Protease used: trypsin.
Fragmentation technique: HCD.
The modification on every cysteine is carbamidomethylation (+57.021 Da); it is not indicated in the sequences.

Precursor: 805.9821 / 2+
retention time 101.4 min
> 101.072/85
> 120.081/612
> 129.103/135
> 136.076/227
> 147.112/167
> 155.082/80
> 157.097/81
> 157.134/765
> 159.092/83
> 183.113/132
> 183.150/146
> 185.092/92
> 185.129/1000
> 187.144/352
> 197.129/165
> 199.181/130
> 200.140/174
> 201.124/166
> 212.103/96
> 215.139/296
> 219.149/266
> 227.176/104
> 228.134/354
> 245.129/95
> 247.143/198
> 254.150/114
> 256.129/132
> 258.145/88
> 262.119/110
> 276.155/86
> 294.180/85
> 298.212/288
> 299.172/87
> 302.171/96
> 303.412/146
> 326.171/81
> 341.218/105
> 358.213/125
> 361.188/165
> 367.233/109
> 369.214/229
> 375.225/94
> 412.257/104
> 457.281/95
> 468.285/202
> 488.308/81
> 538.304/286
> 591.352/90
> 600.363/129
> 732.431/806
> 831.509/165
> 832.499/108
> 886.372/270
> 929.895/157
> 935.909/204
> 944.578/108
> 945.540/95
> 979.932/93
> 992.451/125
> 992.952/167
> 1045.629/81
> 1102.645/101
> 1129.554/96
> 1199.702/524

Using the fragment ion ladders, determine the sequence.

The precursor at m/z 805.9821 with charge 2+ has a neutral mass of 1609.950 Da.

Take water plus a proton (19.018) as the start and read the y series from the C-terminus:
y1 147.112: +128.094 = K
y2 276.155: +129.043 = E
y3 375.225: +99.070 = V
y4 488.308: +113.083 = L/I
y6 732.431: +244.123 = a mass that would fit F + P, or L/I + M
y7 831.509: +99.078 = V
y8 944.578: +113.069 = L/I
y9 1045.629: +101.051 = T
y10 1102.645: +57.016 = G
y11 1199.702: +97.057 = P
Step from the final y ion to the whole peptide (MH+): 411.25 = a gap (residues unknown)

b series, N-terminal residue first, counted from a proton (1.007):
b2 185.129: +184.122 = a mass that would fit A + L/I
b3 298.212: +113.083 = L/I
b4 412.257: +114.045 = N

Result: [184.122]LNPGTLV[244.123]LVEK, incomplete where a mass is shown. I and L are not distinguished.

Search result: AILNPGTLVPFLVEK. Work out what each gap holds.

Gap 184.122 -> AI (184.121)
Gap 244.123 -> PF (244.121)
Total: 1609.944 Da calculated, 1609.950 Da from the precursor.

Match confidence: 99%
Peak annotations: {"120.081": "Imm-F", "129.103": "y1-H2O+", "147.112": "y1+", "155.082": "int(PG)", "157.134": "a2+", "185.129": "b2+", "187.144": "int(TL-CO)", "197.129": "int(VP)", "199.181": "int(IL-CO)", "200.140": "int(LN-CO)", "212.103": "int(NP)", "215.139": "int(TL)", "227.176": "int(IL)", "228.134": "int(LN)", "245.129": "int(PF)", "256.129": "int(PGT)", "258.145": "y2-H2O+", "276.155": "y2+", "298.212": "b3+", "341.218": "int(ILN)", "358.213": "int(PFL)", "369.214": "int(PGTL)", "375.225": "y3+", "412.257": "b4+", "457.281": "int(LVPF)", "468.285": "int(PGTLV)", "488.308": "y4+", "591.352": "y11-H2O++", "600.363": "y11++", "732.431": "y6+", "831.509": "y7+", "944.578": "y8+", "1045.629": "y9+", "1102.645": "y10+", "1199.702": "y11+"}